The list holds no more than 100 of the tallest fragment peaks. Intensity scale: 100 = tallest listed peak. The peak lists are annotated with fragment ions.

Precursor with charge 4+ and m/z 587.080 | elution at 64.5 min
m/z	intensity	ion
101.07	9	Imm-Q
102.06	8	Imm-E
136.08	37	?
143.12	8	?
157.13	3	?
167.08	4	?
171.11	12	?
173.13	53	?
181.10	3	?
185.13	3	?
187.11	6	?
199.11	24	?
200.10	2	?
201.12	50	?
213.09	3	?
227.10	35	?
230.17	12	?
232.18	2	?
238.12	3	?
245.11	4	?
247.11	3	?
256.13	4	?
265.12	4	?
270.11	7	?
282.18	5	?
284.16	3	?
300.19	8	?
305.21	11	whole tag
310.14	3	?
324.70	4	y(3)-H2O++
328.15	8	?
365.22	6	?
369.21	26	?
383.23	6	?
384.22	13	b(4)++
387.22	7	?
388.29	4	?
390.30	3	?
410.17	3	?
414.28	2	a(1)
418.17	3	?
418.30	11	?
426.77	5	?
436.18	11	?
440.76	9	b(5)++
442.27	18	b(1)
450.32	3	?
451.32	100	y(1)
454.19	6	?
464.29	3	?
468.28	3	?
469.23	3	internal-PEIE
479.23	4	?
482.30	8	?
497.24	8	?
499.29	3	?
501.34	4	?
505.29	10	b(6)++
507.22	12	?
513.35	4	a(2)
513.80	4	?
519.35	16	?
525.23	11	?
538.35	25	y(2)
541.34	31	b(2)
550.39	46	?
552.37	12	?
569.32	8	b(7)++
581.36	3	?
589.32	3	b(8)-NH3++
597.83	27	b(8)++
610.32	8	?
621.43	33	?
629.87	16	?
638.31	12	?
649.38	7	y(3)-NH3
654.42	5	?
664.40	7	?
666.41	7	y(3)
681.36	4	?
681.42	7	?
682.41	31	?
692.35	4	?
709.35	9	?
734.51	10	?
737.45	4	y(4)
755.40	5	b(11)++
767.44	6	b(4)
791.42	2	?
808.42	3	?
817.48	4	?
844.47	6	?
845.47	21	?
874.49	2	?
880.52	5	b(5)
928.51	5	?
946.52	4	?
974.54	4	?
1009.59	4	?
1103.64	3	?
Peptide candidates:
1. (tmtpro)-HVPEIEQGLSDVAQSK(tmtpro)	confident, 99%
Molecular formula: C90[13C]14H171N23[15N]4O33; Explained intensity: 30%; Bond coverage: 12 of 15; Measured neutral mass: 2344.291 Da; Order taken from the database: P3-E4, L9-D11

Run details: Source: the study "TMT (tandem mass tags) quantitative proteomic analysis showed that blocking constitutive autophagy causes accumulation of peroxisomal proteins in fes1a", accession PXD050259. This sample is of Arabidopsis thaliana origin. Recorded for this sample: material: seedlings; medium: MS solid medium. Proteolysis: trypsin. Spectra from Q Exactive HF, fragmentation method HCD.